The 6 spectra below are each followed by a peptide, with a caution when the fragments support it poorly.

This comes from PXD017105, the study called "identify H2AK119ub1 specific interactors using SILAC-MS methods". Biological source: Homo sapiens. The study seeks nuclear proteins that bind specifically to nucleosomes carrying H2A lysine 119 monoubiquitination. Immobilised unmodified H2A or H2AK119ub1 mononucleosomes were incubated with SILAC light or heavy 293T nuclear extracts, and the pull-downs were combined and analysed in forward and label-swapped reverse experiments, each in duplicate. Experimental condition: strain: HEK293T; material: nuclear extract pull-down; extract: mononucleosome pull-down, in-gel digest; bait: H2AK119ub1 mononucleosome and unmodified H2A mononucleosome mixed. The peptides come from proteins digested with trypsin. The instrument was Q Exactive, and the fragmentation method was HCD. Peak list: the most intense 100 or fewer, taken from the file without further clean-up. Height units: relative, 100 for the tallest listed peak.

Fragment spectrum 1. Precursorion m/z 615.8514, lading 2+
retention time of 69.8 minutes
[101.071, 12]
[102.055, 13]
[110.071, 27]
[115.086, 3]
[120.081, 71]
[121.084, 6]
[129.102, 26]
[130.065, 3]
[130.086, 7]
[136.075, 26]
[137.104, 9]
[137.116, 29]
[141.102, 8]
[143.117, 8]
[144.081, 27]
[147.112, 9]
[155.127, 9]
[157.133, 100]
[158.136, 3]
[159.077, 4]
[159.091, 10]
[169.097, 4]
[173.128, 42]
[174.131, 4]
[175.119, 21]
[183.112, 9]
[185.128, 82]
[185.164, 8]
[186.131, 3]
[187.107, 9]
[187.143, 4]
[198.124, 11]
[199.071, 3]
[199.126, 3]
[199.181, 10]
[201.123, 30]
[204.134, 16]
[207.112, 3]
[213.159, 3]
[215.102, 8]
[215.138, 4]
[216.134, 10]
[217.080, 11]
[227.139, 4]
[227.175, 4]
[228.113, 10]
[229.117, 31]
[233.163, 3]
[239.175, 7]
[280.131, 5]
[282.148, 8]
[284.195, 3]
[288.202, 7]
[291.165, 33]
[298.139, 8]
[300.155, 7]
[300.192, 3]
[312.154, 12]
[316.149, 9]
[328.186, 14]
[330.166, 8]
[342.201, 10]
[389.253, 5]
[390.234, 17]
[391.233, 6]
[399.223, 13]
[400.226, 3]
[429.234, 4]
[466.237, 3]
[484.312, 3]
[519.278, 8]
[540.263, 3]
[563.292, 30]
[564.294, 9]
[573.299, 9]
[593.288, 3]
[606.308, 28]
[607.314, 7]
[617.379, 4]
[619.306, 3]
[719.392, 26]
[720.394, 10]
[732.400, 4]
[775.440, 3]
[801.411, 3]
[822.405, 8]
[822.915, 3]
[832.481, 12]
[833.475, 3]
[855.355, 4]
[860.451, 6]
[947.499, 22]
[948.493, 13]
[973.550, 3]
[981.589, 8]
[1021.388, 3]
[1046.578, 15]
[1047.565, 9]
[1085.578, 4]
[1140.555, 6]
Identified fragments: nothing assigned
Top hit: no peptide assigned
Precursor neutral mass: 1229.688 Da

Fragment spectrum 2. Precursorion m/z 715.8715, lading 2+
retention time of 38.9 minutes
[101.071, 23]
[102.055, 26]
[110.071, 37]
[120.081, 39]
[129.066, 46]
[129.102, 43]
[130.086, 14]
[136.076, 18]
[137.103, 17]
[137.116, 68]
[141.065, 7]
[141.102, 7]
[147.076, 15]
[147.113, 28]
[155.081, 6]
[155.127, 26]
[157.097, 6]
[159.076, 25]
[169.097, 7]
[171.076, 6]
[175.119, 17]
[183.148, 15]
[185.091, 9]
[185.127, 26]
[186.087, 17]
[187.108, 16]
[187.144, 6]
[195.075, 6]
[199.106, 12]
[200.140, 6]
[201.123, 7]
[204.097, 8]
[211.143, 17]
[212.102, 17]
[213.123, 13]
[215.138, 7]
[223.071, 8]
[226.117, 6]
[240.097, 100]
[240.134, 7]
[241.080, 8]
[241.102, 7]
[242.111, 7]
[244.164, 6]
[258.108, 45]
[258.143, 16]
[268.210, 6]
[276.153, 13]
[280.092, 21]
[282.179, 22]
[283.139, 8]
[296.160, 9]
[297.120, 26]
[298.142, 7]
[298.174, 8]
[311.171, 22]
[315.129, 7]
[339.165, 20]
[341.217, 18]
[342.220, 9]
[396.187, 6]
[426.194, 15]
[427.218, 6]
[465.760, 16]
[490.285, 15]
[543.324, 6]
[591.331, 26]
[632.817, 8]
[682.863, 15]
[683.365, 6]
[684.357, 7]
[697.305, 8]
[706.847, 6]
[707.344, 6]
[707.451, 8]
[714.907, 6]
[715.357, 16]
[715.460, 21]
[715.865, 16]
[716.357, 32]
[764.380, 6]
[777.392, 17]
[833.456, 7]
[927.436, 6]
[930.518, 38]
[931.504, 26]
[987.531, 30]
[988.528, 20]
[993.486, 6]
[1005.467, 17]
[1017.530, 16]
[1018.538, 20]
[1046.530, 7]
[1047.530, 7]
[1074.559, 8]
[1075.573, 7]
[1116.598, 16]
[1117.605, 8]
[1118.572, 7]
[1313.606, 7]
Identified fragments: 147.113 (y_1) | 276.153 (y_2) | 490.285 (y_4) | 591.331 (y_5) | 777.392 (y_6) | 987.531 (y_8) | 1074.559 (y_9) | 258.108 (b_2) | 129.102 (y_1-H2O) | 130.086 (y_1-NH3) | 258.143 (y_2-H2O) | 240.097 (b_2-H2O) | 241.080 (b_2-NH3) | 339.165 (b_3-H2O) | 426.194 (b_4-H2O) | 102.055 (a_1) | 715.865 (precursor 2+) | 298.174 (internal SPL) | 101.071 (imm Q) | 241.102 (b_2-H2O M+1) | 988.528 (y_8 M+1)
Top hit: EQVSPLE(cam)TTLEK - 75%
Precursor neutral mass: 1429.728 Da

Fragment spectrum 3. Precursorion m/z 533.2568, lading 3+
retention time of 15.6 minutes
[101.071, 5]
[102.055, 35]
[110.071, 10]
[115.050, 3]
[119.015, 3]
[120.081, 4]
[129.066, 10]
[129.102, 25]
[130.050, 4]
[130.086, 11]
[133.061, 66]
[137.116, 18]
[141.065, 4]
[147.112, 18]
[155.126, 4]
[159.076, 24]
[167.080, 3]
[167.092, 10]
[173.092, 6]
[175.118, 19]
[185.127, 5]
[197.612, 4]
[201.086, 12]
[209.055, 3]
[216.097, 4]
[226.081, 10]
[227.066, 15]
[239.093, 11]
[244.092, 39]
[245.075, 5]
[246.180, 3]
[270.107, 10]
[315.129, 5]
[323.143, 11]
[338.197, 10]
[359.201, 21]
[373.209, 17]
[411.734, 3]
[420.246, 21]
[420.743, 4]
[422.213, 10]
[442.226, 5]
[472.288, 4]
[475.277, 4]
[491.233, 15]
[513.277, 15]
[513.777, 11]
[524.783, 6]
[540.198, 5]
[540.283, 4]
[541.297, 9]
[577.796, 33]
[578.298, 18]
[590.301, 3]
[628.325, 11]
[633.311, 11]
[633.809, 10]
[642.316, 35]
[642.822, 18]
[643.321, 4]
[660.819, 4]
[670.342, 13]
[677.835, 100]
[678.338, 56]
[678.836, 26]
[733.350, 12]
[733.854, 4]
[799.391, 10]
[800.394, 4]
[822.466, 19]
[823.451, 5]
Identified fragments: 175.118 (y_1) | 359.201 (y_3) | 472.288 (y_4) | 420.246 (y_7 2+) | 513.277 (y_8 2+) | 577.796 (y_9 2+) | 642.316 (y_10 2+) | 677.835 (y_11 2+) | 244.092 (b_2) | 315.129 (b_3) | 411.734 (y_7-NH3 2+) | 633.311 (y_10-H2O 2+) | 733.350 (y_12-NH3 2+) | 226.081 (b_2-H2O) | 227.066 (b_2-NH3) | 216.097 (a_2) | 173.092 (internal AE-CO) | 201.086 (internal AE) | 101.071 (imm Q) | 102.055 (imm E) | 513.777 (y_8 2+ M+1) | 578.298 (y_9 2+ M+1) | 633.809 (y_10-H2O 2+ M+1) | 642.822 (y_10 2+ M+1) | 643.321 (y_10 2+ M+2) | 678.338 (y_11 2+ M+1) | 678.836 (y_11 2+ M+2) | 733.854 (y_12-NH3 2+ M+1)
Top hit: DQAEEE(cam)PNRIPSR - 70%
Precursor neutral mass: 1596.749 Da

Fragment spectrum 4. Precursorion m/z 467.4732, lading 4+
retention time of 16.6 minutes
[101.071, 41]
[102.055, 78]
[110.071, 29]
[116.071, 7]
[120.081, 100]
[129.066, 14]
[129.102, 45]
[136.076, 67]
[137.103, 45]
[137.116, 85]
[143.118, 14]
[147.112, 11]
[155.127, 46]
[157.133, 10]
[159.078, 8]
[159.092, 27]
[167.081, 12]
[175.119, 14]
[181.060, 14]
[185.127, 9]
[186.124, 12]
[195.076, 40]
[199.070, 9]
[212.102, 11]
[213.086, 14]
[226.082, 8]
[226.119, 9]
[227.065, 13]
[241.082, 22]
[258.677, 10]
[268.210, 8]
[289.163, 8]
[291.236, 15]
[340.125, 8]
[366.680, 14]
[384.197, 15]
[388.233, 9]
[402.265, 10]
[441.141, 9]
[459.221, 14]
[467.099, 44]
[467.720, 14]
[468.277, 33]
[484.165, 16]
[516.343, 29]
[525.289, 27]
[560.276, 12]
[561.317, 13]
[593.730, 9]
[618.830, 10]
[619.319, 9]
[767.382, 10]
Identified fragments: 155.127 (y_1) | 291.236 (y_2) | 516.343 (y_4) | 258.677 (y_4 2+) | 561.317 (y_8 2+) | 618.830 (y_9 2+) | 137.116 (y_1-H2O) | 402.265 (y_3-NH3) | 241.082 (b_2-NH3) | 484.165 (b_4-H2O) | 593.730 (b_9-H2O 2+) | 101.071 (a_1) | 459.221 (internal YR(+10)E) | 102.055 (imm E) | 120.081 (imm F) | 136.076 (imm Y)
Top hit: QEEDEDYR(+10)EFPQK(+8)K(+8) - 90%
Chemical formula: C61[13C]18H117N13[15N]8O30; Intensity explained: 49%; Protein: Zinc finger protein 512 (ZNF512, Q96ME7); Position in protein: 107-120; Taxon: Homo sapiens; Precursor neutral mass: 1865.864 Da

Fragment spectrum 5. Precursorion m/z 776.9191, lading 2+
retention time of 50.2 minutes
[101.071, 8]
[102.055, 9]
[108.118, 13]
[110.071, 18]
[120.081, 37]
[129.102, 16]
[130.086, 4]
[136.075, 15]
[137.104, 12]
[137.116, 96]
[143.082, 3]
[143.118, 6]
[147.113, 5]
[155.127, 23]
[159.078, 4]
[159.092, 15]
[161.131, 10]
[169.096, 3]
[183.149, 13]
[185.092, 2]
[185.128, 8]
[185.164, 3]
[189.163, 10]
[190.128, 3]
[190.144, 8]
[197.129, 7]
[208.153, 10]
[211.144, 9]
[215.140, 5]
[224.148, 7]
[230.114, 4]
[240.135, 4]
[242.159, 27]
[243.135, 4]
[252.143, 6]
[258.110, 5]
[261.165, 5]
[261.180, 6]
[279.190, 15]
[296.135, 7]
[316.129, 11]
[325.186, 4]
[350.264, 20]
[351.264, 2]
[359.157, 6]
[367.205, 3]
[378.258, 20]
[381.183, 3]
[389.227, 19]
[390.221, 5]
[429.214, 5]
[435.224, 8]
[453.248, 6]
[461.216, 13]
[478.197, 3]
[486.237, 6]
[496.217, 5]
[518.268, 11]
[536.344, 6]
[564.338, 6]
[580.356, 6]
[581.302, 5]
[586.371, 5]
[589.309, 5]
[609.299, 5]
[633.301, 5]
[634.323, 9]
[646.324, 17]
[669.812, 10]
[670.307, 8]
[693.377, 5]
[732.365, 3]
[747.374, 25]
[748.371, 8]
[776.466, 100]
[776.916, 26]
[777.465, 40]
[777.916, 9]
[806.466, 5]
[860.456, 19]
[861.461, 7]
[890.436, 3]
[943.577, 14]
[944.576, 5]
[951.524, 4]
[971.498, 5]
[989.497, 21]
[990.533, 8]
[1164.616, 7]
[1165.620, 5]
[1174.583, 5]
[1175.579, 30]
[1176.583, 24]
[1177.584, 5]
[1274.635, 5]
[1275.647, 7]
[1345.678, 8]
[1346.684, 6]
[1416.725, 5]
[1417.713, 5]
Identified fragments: 155.127 (y_1) | 242.159 (y_2) | 389.227 (y_3) | 518.268 (y_4) | 589.309 (y_5) | 646.324 (y_6) | 747.374 (y_7) | 860.456 (y_8) | 989.497 (y_9) | 1175.579 (y_10) | 1274.635 (y_11) | 1345.678 (y_12) | 1416.725 (y_13) | 208.153 (b_2) | 279.190 (b_3) | 378.258 (b_4) | 564.338 (b_5) | 693.377 (b_6) | 806.466 (b_7) | 1164.616 (b_11) | 137.116 (y_1-H2O) | 224.148 (y_2-H2O) | 971.498 (y_9-H2O) | 190.144 (b_2-H2O) | 261.180 (b_3-H2O) | 350.264 (a_4) | 536.344 (a_5) | 776.916 (precursor 2+) | 143.082 (internal AA) | 159.078 (internal TG) | 197.129 (internal IT-H2O) | 215.140 (internal IT) | 230.114 (internal TGA) | 243.135 (internal EI) | 258.110 (internal GAE) | 316.129 (internal WE) | 359.157 (internal TGAE) | 429.214 (internal WEI) | 486.237 (internal AVWE) | 102.055 (imm E) | 120.081 (imm F) | 159.092 (imm W) | 351.264 (a_4 M+1) | 748.371 (y_7 M+1) | 861.461 (y_8 M+1) | 1165.620 (b_11 M+1) | 1176.583 (y_10 M+1) | 1177.584 (y_10 M+2) | 1275.647 (y_11 M+1) | 1346.684 (y_12 M+1)
Top hit: K(+8)AAVWEITGAEFSK(+8) - 99%
Chemical formula: C59[13C]12H109N13[15N]4O21; Intensity explained: 57%; Protein: DNA ligase 3 (LIG3, P49916); Position in protein: 778-791; Taxon: Homo sapiens; Precursor neutral mass: 1551.824 Da

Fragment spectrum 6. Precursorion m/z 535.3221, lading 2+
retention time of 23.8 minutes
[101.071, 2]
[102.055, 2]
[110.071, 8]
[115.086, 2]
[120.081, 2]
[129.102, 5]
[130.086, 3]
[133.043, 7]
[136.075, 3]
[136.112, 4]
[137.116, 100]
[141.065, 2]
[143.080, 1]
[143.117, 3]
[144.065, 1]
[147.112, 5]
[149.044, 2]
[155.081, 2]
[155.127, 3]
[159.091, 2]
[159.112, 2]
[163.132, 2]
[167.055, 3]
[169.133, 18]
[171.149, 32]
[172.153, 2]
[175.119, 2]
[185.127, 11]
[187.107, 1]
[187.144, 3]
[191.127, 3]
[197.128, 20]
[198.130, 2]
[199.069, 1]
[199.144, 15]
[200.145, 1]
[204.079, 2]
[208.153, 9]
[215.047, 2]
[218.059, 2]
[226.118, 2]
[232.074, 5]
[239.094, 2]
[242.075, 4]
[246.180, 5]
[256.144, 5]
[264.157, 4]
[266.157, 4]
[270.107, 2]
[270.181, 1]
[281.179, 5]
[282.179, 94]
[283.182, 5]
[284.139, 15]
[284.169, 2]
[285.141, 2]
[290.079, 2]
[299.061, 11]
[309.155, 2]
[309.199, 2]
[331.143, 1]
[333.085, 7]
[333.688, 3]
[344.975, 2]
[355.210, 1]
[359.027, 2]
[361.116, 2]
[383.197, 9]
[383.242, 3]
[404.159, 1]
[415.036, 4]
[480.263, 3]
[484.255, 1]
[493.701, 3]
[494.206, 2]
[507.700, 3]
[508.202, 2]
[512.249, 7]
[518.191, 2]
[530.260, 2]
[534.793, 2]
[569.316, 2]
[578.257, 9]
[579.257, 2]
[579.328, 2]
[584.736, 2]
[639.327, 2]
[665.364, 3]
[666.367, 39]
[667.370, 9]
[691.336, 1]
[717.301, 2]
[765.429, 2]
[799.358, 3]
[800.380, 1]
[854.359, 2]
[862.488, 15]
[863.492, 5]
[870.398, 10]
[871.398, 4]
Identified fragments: 155.127 (y_1) | 284.169 (y_2) | 383.242 (y_3) | 569.316 (y_4) | 666.367 (y_5) | 333.688 (y_5 2+) | 765.429 (y_6) | 862.488 (y_7) | 208.153 (b_2) | 137.116 (y_1-H2O) | 266.157 (y_2-H2O) | 191.127 (b_2-NH3) | 102.055 (imm E) | 159.091 (imm W) | 667.370 (y_5 M+1) | 863.492 (y_7 M+1)
Top hit: AK(+8)PVPWVEK(+8) - 90%
Chemical formula: C39[13C]12H80N8[15N]4O12; Intensity explained: 32%; Protein: Replication factor C subunit 4 (RFC4, P35249); Position in protein: 35-43; Taxon: Homo sapiens; Precursor neutral mass: 1068.630 Da